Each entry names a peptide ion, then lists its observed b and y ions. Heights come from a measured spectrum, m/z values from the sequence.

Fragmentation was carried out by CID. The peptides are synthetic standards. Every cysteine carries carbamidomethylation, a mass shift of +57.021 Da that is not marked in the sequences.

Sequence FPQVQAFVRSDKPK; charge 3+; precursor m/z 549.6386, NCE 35
186.634 1 y3^2+
244.147 8 y4^2+
244.166 8 y2
245.128 12 b2
287.663 1 y5^2+
372.261 10 y3
373.187 8 b3
415.248 2 y7^2+
472.255 38 b4
487.287 9 y4
488.782 11 y8^2+
524.301 19 y9^2+
574.320 13 y5
580.814 11 b10^2+
588.330 33 y10^2+
600.314 5 b5
637.864 32 y11^2+
638.328 51 b11^2+
671.351 7 b6
701.894 100 y12^2+
702.375 100 b12^2+
730.421 6 y6
750.420 33 y13^2+
750.902 33 b13^2+
818.420 2 b7
829.489 2 y7
917.488 2 b8
976.557 1 y8
1047.595 1 y9
1073.589 1 b9
1160.621 1 b10
1175.653 1 y10
1274.722 1 y11
1275.648 1 b11

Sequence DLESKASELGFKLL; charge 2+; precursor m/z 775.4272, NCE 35
229.118 3 b2
245.186 2 y2
358.161 5 b3
366.182 1 b7^2+
373.281 10 y3
410.252 1 y7^2+
445.193 5 b4
489.287 1 y9^2+
515.756 1 b10^2+
520.349 3 y4
553.334 1 y10^2+
573.288 5 b5
577.371 15 y5
589.290 1 b11^2+
596.850 22 y11^2+
644.325 15 b6
653.338 7 b12^2+
661.372 12 y12^2+
690.455 15 y6
709.880 100 b13^2+
717.914 35 y13^2+
731.357 8 b7
819.497 4 y7
860.400 11 b8
906.529 16 y8
973.484 16 b9
977.567 23 y9
1030.505 10 b10
1105.662 7 y10
1177.573 37 b11
1192.694 10 y11
1305.668 16 b12
1321.736 3 y12
1418.753 1 b13

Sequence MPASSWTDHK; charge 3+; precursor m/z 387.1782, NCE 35
142.589 2 y2^2+
147.113 1 y1
200.103 1 y3^2+
229.101 1 b2
250.627 2 y4^2+
284.172 6 y2
300.138 5 b3
343.666 15 y5^2+
387.170 1 b4
387.182 1 y6^2+
399.199 4 y3
430.698 2 y7^2+
466.217 16 y8^2+
474.202 2 b5
500.246 5 y4
507.211 5 b9^2+
514.743 100 y9^2+
660.281 1 b6
686.326 1 y5
773.358 1 y6
860.390 1 y7
876.356 1 b8
931.427 1 y8

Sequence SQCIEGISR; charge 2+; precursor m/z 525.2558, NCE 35
175.119 3 y1
216.098 26 b2
262.151 27 y2
281.153 1 y5^2+
337.695 1 y6^2+
375.235 5 y3
376.129 17 b3
417.711 10 y7^2+
432.257 27 y4
481.740 4 y8^2+
489.213 12 b4
561.299 35 y5
618.255 11 b5
674.383 30 y6
675.277 9 b6
788.361 18 b7
834.414 100 y7
875.393 3 b8

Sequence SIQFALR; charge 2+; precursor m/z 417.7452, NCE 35
175.119 4 y1
201.123 37 b2
288.203 6 y2
317.687 68 y5^2+
329.182 24 b3
359.240 9 y3
374.229 1 y6^2+
476.250 6 b4
506.309 45 y4
547.287 4 b5
634.367 100 y5
660.372 3 b6

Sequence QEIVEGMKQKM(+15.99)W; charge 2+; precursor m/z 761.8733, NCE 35
258.108 12 b2
352.133 58 y2
371.193 30 b3
434.214 1 y6^2+
458.234 1 b8^2+
462.725 6 y7^2+
470.261 7 b4
480.228 27 y3
522.263 2 b9^2+
527.246 18 y8^2+
576.781 26 y9^2+
586.311 19 b10^2+
599.304 15 b5
608.286 22 y4
633.323 51 y10^2+
656.325 7 b6
659.828 88 b11^2+
697.844 37 y11^2+
736.381 52 y5
787.365 11 b7
867.422 12 y6
915.460 12 b8
924.443 100 y7
1043.519 16 b9
1053.486 63 y8
1152.554 33 y9
1171.614 77 b10
1265.638 19 y10
1394.681 1 y11

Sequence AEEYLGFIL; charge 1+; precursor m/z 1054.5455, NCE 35
330.130 1 b3
449.276 1 y4
493.193 1 b4
562.360 3 y5
606.277 5 b5
663.298 6 b6
725.423 2 y6
810.367 54 b7
854.466 3 y7
923.451 100 b8
983.508 1 y8

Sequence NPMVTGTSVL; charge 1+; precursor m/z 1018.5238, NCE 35
318.202 1 y3
343.143 4 b3
419.250 1 y4
442.212 19 b4
476.271 1 y5
543.260 19 b5
577.319 20 y6
600.281 8 b6
676.388 13 y7
701.329 60 b7
788.361 35 b8
807.428 10 y8
887.429 100 b9
904.481 20 y9

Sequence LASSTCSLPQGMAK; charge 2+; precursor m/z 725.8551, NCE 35
218.150 2 y2
272.160 3 b3
349.190 1 y3
359.193 1 b4
406.212 6 y4
416.223 1 y8^2+
460.240 3 b5
496.239 2 y9^2+
534.270 2 y5
546.762 4 y10^2+
590.278 1 y11^2+
620.271 4 b6
631.323 100 y6
633.794 23 y12^2+
669.313 5 y13^2+
707.303 47 b7
744.407 10 y7
820.387 24 b8
831.439 18 y8
917.440 1 b9
991.470 20 y9
1045.498 3 b10
1092.518 11 y10
1102.520 3 b11
1179.550 5 y11
1233.560 9 b12
1266.582 6 y12
1304.597 4 b13
1337.619 1 y13

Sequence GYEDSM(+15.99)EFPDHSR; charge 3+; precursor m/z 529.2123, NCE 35
175.119 1 y1
200.109 1 y3^2+
221.092 12 b2
257.622 1 y4^2+
262.151 1 y2
306.148 2 y5^2+
350.135 2 b3
379.683 3 y6^2+
399.210 1 y3
444.204 2 y7^2+
465.162 2 b4
514.237 1 y4
517.722 3 y8^2+
552.194 1 b5
561.238 7 y9^2+
611.290 2 y5
618.751 37 y10^2+
662.743 1 b11^2+
683.272 100 y11^2+
699.229 1 b6
758.358 1 y6
828.272 1 b7
887.401 1 y7
975.340 1 b8
1072.393 1 b9
1187.420 1 b10

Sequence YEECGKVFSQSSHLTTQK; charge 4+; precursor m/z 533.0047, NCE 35
239.137 1 y4^2+
243.141 1 y6^3+
272.152 1 y7^3+
275.171 1 y2
293.113 12 b2
295.679 1 y5^2+
301.163 1 y8^3+
343.849 1 y9^3+
364.208 2 y6^2+
372.860 1 y10^3+
376.219 1 y3
384.155 1 b6^2+
407.725 1 y7^2+
421.882 3 y11^3+
422.156 3 b3
433.689 2 b7^2+
451.241 2 y8^2+
454.905 2 y12^3+
477.267 4 y4
497.604 3 y13^3+
507.223 11 b8^2+
513.889 9 b13^3+
515.270 9 y9^2+
516.611 5 y14^3+
550.740 1 b9^2+
558.786 12 y10^2+
569.954 15 y15^3+
582.186 2 b4
585.267 1 b15^3+
590.351 4 y5
612.969 100 y16^3+
618.949 1 b16^3+
632.320 15 y11^2+
639.208 1 b5
655.983 53 y17^3+
658.285 1 b11^2+
661.635 1 b17^3+
681.854 7 y12^2+
701.801 1 b12^2+
727.410 2 y6
767.303 2 b6
770.330 1 b13^2+
774.412 3 y14^2+
814.442 1 y7
826.872 1 b14^2+
854.428 1 y15^2+
866.371 1 b7
877.396 1 b15^2+
901.474 1 y8
918.949 1 y16^2+
927.920 1 b16^2+
983.470 1 y17^2+
1013.440 1 b8
1029.532 1 y9
1100.472 1 b9
1116.564 1 y10
1228.530 1 b10
1402.594 1 b12

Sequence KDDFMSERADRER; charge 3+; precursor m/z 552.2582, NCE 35
175.119 18 y1
180.082 1 b3^2+
230.635 9 y3^2+
244.129 7 b2
288.148 5 y4^2+
304.162 3 y2
323.667 4 y5^2+
359.156 10 b3
362.652 1 b6^2+
401.718 8 y6^2+
427.173 6 b7^2+
460.263 17 y3
466.239 12 y7^2+
506.225 7 b4
509.755 26 y8^2+
540.743 56 b9^2+
575.275 13 y9^2+
575.290 13 y4
598.256 18 b10^2+
637.265 2 b5
646.327 4 y5
648.809 29 y10^2+
676.307 21 b11^2+
706.323 46 y11^2+
724.297 2 b6
740.828 100 b12^2+
763.836 97 y12^2+
802.428 2 y6
853.340 4 b7
931.470 1 y7
1080.478 1 b9
1195.505 3 b10